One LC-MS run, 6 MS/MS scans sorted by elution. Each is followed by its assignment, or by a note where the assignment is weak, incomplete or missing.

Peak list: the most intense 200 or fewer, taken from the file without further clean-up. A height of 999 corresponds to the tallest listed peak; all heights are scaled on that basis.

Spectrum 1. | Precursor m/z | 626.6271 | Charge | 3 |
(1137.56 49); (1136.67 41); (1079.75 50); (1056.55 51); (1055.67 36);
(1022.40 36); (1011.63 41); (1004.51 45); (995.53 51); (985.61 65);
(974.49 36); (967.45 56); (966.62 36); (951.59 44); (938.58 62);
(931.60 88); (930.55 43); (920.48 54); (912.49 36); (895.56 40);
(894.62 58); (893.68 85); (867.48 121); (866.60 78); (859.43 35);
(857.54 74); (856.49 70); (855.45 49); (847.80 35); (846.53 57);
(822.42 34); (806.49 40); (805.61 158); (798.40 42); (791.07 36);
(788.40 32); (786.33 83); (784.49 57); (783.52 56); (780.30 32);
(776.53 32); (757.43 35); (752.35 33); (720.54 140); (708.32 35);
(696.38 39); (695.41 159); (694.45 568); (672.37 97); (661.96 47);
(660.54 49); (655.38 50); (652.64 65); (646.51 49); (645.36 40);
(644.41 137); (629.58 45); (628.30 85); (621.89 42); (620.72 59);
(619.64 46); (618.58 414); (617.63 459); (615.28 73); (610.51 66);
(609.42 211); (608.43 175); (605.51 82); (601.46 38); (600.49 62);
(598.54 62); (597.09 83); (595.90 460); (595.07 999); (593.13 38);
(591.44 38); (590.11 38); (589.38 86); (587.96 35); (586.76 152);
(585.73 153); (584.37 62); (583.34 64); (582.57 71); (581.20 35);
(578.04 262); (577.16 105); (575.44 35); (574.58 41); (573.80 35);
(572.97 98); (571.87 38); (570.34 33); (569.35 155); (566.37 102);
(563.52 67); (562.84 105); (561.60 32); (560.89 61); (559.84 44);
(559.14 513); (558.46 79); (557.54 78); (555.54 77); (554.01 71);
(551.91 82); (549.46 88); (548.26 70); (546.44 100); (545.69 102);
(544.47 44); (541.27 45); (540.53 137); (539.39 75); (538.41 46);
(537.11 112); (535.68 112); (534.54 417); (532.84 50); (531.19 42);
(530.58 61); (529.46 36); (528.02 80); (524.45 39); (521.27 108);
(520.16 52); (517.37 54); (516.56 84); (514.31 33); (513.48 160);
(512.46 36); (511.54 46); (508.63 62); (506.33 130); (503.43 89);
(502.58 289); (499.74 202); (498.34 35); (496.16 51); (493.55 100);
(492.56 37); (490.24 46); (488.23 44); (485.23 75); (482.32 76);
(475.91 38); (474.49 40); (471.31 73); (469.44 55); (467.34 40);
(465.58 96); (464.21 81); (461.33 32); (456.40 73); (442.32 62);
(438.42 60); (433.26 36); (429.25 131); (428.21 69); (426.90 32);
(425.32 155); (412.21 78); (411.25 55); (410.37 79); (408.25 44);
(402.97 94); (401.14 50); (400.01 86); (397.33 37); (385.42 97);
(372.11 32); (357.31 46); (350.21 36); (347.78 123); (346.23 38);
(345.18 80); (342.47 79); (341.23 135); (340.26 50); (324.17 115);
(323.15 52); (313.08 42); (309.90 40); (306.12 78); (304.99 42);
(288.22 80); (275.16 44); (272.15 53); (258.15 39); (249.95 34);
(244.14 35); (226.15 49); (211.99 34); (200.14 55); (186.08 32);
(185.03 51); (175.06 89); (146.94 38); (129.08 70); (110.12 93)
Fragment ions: y4 at 482.32, y6 at 694.45, y6^2 at 347.78, y11 at 1137.56, y11^2 at 569.35, y12^2 at 617.63, b5 at 429.25, b7 at 644.41, b9 at 798.40, b9^2 at 400.01, b10 at 855.45, imm(H) at 110.12, b7 isotope at 645.36, y6 isotope at 695.41
Sequence: GGGKEQSPGGEAQ[Deamidated]PDHPTK
ID confidence: good, 85%
Share of listed intensity explained: 13%

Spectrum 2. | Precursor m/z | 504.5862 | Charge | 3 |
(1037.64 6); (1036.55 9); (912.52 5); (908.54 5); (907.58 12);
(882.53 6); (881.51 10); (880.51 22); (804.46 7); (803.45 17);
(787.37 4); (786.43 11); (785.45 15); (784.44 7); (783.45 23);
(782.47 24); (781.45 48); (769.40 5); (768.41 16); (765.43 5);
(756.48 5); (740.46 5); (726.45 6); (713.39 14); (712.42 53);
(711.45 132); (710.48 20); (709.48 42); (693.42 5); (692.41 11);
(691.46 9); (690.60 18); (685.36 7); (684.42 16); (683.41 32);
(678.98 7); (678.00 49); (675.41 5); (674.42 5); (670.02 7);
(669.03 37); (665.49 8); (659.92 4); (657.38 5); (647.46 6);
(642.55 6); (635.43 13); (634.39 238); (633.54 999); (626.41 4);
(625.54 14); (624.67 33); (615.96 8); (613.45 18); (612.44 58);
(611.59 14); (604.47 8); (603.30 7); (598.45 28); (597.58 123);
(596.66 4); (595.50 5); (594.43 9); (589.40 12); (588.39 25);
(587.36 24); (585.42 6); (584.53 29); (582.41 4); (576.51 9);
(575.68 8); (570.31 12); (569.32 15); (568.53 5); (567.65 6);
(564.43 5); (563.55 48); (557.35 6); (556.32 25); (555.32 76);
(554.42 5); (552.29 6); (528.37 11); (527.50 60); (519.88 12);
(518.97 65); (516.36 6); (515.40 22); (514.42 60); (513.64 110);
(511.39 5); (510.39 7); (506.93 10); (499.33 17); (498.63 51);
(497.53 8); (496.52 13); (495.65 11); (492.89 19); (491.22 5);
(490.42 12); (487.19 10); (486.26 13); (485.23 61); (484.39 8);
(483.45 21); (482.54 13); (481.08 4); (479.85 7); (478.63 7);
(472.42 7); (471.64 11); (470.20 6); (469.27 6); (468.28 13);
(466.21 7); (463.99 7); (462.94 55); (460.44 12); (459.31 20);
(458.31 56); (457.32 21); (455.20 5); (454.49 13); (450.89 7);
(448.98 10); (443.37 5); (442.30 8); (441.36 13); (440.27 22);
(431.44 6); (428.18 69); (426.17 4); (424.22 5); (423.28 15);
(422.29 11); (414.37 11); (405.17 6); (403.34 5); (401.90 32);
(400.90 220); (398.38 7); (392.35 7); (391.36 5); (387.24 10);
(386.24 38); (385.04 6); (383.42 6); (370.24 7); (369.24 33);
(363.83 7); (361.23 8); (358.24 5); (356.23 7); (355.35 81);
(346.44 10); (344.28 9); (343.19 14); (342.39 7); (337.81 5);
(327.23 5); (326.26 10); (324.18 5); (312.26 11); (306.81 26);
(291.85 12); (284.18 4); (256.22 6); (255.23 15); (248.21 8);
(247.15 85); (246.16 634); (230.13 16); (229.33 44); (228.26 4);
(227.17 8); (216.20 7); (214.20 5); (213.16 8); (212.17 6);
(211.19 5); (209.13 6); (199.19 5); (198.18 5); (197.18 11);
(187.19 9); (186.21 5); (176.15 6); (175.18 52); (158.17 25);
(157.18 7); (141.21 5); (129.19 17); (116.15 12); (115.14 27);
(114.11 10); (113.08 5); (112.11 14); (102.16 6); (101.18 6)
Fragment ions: y1 at 175.18, y2 at 246.16, y4 at 458.31, y5 at 587.36, y7^2 at 400.90, y9^2 at 513.64, y10^2 at 563.55, b2 at 115.14, b4 at 386.24, b5 at 485.23, b7 at 711.45, b9^2 at 462.94, b10^2 at 527.50, b12^2 at 633.54, b13^2 at 669.03, y1-NH3 at 158.17, y4-H2O at 440.27, b4-NH3 at 369.24, b4-NH3 isotope at 370.24, b4 isotope at 387.24, y4 isotope at 459.31, b5 isotope at 486.26, b7 isotope at 712.42
Sequence: GGDRVPEGREPDAR at M+1
ID confidence: firm, 99%
Share of listed intensity explained: 50%

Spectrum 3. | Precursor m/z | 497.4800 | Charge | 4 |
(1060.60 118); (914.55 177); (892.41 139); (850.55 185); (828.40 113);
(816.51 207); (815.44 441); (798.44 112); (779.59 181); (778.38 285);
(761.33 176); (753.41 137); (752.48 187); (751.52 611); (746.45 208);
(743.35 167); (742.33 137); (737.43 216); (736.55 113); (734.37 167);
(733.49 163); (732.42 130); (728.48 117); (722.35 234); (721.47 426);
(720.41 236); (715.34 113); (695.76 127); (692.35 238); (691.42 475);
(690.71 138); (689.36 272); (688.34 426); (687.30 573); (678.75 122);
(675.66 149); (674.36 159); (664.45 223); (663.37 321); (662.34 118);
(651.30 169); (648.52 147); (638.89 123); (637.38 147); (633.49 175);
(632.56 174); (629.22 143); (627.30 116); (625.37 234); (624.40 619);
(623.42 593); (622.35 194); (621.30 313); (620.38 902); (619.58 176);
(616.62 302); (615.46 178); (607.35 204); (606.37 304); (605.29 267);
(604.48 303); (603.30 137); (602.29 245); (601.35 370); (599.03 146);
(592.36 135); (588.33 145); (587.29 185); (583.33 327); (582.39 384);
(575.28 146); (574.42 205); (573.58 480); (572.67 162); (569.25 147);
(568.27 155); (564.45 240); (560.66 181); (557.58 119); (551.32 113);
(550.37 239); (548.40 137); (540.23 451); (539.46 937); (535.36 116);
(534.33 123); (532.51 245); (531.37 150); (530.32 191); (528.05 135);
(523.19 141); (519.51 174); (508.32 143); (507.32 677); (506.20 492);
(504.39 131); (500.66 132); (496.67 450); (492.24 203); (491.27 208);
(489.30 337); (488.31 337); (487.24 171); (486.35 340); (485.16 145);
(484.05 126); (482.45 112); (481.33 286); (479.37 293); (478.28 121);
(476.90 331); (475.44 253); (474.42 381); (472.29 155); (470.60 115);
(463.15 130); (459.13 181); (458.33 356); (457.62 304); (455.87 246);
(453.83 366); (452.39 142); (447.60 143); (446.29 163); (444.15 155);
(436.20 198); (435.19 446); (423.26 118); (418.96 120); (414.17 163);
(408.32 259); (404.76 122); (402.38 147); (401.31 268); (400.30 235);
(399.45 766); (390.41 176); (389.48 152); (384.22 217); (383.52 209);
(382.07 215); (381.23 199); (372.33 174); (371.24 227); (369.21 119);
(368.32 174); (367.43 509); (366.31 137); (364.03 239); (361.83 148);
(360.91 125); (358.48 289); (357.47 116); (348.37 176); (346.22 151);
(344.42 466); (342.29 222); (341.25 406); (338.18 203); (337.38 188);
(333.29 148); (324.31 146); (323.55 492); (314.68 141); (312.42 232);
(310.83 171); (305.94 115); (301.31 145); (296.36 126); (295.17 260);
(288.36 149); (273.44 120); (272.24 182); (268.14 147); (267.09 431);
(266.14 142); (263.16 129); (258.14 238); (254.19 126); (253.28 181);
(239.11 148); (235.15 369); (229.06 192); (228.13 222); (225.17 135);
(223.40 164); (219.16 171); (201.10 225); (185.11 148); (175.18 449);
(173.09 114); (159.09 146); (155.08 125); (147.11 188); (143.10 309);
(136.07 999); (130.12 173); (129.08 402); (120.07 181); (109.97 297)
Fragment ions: y1 at 175.18, y4 at 550.37, y5 at 687.30, y6 at 815.44, y7 at 914.55, y8^2 at 539.46, y10^2 at 648.52, b4 at 506.20, b5 at 620.38, b6 at 691.42, b7 at 778.38, y3 or b3 at 435.19, imm(H) at 109.97, imm(Y) at 136.07, y4 isotope at 551.32, b5 isotope at 621.30, b6 isotope at 692.35, y6 isotope at 816.51
Sequence: YRDANASMYVQHDIM[Oxidation]R at M+1
ID confidence: firm, 99%
Share of listed intensity explained: 16%

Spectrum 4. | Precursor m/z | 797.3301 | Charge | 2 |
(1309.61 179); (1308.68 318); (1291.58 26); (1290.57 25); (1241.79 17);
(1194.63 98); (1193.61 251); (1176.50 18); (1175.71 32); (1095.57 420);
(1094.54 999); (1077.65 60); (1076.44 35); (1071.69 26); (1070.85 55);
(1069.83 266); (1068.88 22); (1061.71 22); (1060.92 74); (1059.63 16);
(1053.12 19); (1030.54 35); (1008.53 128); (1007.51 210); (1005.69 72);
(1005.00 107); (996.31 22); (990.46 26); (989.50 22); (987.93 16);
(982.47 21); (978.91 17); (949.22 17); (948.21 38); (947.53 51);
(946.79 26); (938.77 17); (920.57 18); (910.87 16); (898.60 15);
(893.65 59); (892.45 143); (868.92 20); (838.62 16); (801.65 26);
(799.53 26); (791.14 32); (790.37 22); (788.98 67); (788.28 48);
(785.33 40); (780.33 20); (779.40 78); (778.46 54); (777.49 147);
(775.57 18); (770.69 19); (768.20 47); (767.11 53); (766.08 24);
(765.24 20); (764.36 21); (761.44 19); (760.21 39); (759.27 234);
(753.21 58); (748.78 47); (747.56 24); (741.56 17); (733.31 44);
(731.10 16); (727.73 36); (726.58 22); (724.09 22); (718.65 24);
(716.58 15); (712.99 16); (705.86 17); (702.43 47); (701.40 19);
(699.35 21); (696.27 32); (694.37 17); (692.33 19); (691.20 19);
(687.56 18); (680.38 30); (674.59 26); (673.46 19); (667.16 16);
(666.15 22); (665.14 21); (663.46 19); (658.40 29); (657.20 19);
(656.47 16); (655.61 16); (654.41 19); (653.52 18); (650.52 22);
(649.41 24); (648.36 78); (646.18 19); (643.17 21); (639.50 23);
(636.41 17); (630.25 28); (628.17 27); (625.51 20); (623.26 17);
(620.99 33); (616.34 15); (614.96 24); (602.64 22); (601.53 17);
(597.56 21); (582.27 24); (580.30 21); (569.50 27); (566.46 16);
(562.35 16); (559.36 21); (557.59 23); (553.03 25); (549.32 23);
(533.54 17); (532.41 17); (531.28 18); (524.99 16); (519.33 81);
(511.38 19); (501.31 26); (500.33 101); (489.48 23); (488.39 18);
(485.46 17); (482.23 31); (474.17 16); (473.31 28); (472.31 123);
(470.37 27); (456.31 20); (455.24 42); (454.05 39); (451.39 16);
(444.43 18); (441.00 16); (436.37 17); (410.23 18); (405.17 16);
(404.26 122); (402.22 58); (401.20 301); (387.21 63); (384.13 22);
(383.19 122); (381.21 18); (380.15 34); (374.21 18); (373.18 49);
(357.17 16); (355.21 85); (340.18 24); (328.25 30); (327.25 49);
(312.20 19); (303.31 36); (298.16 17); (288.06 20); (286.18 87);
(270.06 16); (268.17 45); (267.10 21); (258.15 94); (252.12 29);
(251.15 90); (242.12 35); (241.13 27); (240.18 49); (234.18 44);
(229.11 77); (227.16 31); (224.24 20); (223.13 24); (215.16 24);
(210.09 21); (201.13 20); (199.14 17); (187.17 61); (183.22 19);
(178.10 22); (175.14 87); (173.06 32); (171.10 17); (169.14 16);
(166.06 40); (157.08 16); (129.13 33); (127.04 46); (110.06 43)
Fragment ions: y1 at 175.14, y2 at 303.31, y3 at 404.26, y4 at 519.33, y5 at 648.36, y6 at 777.49, y7 at 892.45, y8 at 1007.51, y9 at 1094.54, y10 at 1193.61, y11 at 1308.68, b2 at 173.06, b3 at 286.18, b4 at 401.20, b5 at 500.33, y8-H2O at 989.50, y8-NH3 at 990.46, y11-H2O at 1290.57, b3-H2O at 268.17, b4-H2O at 383.19, b5-H2O at 482.23, a3 at 258.15, a5 at 472.31, a6 at 559.36, b4 isotope at 402.22, y3 isotope at 405.17, y5 isotope at 649.41, y6 isotope at 778.46, y7 isotope at 893.65, y8 isotope at 1008.53, y9 isotope at 1095.57, y10 isotope at 1194.63, y11 isotope at 1309.61
Sequence: N[Deamidated]GIDVSDDEEDTQR
ID confidence: firm, 99%
Share of listed intensity explained: 47%

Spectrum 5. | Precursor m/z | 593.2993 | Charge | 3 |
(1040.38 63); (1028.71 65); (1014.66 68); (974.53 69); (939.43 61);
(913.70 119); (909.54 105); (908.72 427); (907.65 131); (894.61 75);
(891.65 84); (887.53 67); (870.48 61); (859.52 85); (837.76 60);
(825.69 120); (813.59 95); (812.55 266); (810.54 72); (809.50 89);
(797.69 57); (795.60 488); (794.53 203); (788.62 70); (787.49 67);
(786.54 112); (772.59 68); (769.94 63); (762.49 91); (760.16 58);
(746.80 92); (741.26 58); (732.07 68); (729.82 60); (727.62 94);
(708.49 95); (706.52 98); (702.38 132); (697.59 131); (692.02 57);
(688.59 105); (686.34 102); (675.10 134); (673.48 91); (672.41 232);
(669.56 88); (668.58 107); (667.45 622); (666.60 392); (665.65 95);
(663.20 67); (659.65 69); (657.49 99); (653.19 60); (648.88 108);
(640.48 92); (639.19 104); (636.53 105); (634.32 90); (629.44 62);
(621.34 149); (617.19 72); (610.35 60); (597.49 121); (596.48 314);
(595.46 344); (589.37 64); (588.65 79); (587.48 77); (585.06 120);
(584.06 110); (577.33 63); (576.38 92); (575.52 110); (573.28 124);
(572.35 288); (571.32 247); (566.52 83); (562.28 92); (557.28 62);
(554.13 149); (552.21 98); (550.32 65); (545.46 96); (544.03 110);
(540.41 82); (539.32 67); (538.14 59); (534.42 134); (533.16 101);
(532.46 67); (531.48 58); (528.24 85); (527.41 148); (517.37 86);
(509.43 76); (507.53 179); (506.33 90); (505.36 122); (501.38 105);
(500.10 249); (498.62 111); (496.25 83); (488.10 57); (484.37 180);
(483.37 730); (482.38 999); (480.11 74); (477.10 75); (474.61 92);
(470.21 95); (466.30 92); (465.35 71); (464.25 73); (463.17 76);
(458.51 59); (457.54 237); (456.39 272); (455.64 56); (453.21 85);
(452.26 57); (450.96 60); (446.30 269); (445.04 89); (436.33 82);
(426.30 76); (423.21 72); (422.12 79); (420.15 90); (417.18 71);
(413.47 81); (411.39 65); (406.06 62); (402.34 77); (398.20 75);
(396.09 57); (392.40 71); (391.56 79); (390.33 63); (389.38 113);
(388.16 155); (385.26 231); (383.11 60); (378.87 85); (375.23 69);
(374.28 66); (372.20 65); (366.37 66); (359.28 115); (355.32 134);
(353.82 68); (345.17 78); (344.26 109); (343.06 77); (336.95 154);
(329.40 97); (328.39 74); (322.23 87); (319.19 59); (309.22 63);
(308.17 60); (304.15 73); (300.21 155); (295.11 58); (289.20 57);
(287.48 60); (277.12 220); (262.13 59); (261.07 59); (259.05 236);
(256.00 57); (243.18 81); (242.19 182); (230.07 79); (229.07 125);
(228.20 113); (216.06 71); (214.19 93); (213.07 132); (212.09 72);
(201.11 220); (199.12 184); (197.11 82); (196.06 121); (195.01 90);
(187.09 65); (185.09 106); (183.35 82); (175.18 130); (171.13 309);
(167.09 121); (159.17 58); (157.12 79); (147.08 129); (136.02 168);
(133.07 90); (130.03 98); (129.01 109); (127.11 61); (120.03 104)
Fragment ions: y1 at 147.08, y3 at 359.28, y4 at 456.39, y5 at 527.41, y6 at 640.48, y7 at 697.59, y8 at 812.55, y9 at 913.70, y10 at 1014.66, y13^2 at 666.60, b2 at 199.12, b4 at 446.30, b5 at 517.37, a2 at 171.13, y8 isotope at 813.59
Sequence: VVSC[Carbamidomethyl]ASC[Carbamidomethyl]TTN[Deamidated]GLAPLVK
ID confidence: firm, 98%
Share of listed intensity explained: 11%

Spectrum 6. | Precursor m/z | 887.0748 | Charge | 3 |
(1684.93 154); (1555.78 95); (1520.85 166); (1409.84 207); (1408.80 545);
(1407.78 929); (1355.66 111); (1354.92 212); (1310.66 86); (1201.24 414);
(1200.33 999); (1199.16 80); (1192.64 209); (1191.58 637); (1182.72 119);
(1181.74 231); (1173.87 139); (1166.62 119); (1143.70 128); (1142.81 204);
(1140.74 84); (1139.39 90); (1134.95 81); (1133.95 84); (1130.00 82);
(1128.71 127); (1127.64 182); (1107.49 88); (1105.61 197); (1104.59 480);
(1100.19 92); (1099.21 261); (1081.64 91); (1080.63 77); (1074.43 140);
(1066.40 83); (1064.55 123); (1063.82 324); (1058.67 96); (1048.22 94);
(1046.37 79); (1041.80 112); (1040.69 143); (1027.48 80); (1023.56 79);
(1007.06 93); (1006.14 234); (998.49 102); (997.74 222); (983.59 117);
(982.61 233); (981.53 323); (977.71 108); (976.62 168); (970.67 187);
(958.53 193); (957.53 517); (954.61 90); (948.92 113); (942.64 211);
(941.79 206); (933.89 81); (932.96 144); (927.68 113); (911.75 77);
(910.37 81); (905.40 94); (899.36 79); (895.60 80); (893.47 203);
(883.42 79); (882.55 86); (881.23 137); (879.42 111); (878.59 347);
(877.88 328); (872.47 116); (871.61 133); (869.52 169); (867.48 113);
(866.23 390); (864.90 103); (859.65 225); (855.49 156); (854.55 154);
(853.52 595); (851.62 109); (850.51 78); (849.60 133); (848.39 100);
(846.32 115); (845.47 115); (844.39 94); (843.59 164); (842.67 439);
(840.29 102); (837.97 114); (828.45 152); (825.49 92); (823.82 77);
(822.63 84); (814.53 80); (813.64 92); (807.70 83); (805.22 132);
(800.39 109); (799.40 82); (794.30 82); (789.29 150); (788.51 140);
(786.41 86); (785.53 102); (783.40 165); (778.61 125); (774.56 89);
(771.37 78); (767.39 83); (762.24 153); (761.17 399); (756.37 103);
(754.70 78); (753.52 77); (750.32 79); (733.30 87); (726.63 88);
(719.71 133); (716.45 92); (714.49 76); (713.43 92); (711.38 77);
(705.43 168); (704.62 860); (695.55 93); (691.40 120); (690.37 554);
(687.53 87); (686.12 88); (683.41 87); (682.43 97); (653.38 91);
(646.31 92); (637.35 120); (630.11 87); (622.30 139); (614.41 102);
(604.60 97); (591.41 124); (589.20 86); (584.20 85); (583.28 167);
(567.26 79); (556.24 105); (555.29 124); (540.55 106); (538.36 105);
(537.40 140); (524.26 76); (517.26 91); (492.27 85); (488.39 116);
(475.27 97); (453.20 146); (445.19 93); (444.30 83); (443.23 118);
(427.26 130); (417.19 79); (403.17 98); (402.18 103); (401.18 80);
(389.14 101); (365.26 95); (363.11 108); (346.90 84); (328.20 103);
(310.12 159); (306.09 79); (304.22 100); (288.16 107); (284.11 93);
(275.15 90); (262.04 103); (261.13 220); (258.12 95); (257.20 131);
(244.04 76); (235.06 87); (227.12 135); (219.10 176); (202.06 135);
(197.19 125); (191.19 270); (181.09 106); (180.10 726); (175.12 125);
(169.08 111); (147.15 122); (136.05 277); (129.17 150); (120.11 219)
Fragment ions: y2 at 304.22, y5 at 690.37, y6 at 853.52, y7 at 981.53, y8 at 1080.63, y9 at 1181.74, y10 at 1310.66, y11 at 1407.78, y11^2 at 704.62, y12 at 1520.85, y12^2 at 761.17, y13^2 at 842.67, y14^2 at 877.88, y16^2 at 1006.14, y17^2 at 1063.82, y18^2 at 1099.21, y19^2 at 1142.81, y20^2 at 1200.33, b2 at 261.13, b8 at 905.40, b5-NH3 at 517.26, y5 isotope at 691.40, y6 isotope at 854.55, y7 isotope at 982.61, y9 isotope at 1182.72, y11 isotope at 1408.80
Sequence: LM[Oxidation]N[Deamidated]SADQQAYLPETVKYPC[Carbamidomethyl]EER
ID confidence: fair, 65%
Other candidates: LM[Oxidation]NSADQQ[Deamidated]AYLPETVKYPC[Carbamidomethyl]EER (speculative, 15%); LM[Oxidation]NSADQ[Deamidated]QAYLPETVKYPC[Carbamidomethyl]EER (speculative, 15%)
These differ only in where the modification sits.

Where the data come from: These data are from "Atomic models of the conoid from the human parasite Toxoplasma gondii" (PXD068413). Biological source: Toxoplasma gondii. For digestion, trypsin was used. Recorded on Orbitrap Eclipse. Low-resolution MS/MS; allow 0.5 m/z on fragment masses.